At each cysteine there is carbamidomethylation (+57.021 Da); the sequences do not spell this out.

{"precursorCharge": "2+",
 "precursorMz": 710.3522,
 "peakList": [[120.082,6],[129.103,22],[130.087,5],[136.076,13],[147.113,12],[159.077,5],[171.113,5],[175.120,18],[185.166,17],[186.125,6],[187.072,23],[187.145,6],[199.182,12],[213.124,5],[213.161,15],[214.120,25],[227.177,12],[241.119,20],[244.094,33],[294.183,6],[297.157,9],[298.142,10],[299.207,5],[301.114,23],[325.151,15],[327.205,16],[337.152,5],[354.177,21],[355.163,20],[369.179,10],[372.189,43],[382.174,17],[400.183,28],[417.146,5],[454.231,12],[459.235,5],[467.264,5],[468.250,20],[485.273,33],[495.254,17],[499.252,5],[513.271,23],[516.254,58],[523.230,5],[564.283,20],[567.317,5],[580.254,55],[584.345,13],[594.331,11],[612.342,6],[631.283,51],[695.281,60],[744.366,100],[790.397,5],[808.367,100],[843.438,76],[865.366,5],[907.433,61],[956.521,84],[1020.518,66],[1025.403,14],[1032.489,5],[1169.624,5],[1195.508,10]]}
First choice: GEGGVLVIDGGGSM[+15.9949]R
Confidence: 99%
Modifications: oxidation on M14; Elemental formula: C57H98N18O22S; Cleavages seen: 10 of 14; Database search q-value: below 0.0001; Protein match: Putative 4-hydroxy-4-methyl-2-oxoglutarate aldolase 3 (At5g56260, Q9FH13); Residues: 62-76; Observed mass: 1418.690 Da; Order not fixed by the main ion series: G1-E2, G11-M14
Assignments:
| m/z | ion |
|---|---|
| 175.120 | y1 +R |
| 523.230 | y5 |
| 580.254 | y6 +G |
| 695.281 | y7 +D |
| 808.367 | y8 +I |
| 907.433 | y9 +V |
| 1020.518 | y10 +L |
| 187.072 | b2 +GE |
| 244.094 | b3 +G |
| 301.114 | b4 +G |
| 400.183 | b5 +V |
| 513.271 | b6 +L |
| 612.342 | b7 +V |
| 459.235 | y5-CH4SO |
| 516.254 | y6-CH4SO |
| 631.283 | y7-CH4SO |
| 744.366 | y8-CH4SO |
| 843.438 | y9-CH4SO |
| 956.521 | y10-CH4SO |
| 382.174 | b5-H2O |
| 495.254 | b6-H2O |
| 594.331 | b7-H2O |
| 159.077 | a2 |
| 372.189 | a5 |
| 485.273 | a6 |
| 584.345 | a7 |
| 214.120 | int(GGV) |
| 327.205 | int(GGVL) |

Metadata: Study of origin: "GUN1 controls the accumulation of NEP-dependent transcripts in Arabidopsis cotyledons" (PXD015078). Taxonomy: Arabidopsis thaliana. Sample details: strain: Col-0; genotype: wild type; material: seedlings (cotyledons); treatment: lincomycin; time: 6 days after sowing; extract: soluble protein fraction. For digestion, trypsin was used. Which instrument? Q Exactive.